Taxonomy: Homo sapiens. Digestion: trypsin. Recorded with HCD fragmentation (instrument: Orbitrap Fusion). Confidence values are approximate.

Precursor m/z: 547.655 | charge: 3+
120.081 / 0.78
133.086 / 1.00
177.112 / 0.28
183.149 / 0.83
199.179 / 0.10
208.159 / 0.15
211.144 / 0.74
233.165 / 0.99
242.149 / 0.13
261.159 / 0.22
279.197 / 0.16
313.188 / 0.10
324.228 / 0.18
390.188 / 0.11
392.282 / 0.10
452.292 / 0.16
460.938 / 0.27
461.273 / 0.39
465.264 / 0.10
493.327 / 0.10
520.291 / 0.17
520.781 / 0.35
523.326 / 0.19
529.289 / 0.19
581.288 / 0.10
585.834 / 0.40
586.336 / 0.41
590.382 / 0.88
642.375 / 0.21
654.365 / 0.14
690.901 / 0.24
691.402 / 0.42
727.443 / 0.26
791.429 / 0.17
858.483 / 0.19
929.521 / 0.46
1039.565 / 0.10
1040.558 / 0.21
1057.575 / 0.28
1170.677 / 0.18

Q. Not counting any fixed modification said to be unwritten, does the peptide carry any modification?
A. Yes, this peptide carries a SILAC label on K15.

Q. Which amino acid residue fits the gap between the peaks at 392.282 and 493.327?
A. It works out to 101.045, which fits threonine (T) (residue mass 101.048).

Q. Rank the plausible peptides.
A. LFPLIQAMHPTLAGK(+4.03) (very strong)

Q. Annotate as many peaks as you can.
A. 208.159 is y2; 279.197 is y3; 392.282 is y4; 493.327 is y5; 590.382 is y6; 727.443 is y7; 858.483 is y8; 929.521 is y9; 465.264 is y9++; 1057.575 is y10; 529.289 is y10++; 1170.677 is y11; 585.834 is y11++; 642.375 is y12++; 690.901 is y13++; 460.938 is y13+++; 261.159 is b2; 1039.565 is y10-H2O; 1040.558 is y10-NH3; 520.291 is y10-H2O++; 520.781 is y10-NH3++; 233.165 is a2; 183.149 is internal PL-CO; 211.144 is internal PL; 242.149 is internal IQ; 313.188 is internal IQA; 324.228 is internal PLI; 523.326 is internal PLIQA; 654.365 is internal PLIQAM; 120.081 is immonium F; 461.273 is y13+++ isotope; 586.336 is y11++ isotope